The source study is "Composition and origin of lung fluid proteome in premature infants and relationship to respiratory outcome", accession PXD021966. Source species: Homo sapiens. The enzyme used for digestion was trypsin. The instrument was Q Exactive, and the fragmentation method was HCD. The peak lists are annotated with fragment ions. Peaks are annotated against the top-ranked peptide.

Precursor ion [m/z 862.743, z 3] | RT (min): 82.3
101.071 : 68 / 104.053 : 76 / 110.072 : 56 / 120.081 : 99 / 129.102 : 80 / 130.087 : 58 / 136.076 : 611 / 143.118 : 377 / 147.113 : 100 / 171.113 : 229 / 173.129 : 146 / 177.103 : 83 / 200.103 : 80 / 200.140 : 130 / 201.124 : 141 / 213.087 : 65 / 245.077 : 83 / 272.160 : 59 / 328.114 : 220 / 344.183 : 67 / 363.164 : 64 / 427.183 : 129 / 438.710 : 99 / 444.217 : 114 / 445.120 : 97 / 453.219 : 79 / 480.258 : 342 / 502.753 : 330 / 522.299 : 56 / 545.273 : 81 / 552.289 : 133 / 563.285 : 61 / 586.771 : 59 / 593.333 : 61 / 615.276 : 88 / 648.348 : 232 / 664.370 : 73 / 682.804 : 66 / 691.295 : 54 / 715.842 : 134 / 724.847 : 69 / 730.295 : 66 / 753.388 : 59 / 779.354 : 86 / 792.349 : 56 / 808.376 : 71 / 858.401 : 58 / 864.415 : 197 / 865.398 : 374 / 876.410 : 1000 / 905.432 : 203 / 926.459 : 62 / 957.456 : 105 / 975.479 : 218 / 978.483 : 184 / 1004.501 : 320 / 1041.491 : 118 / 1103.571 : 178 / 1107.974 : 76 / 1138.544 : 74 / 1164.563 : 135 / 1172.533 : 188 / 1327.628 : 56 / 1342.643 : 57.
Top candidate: unknown
Observed mass: 2585.207 Da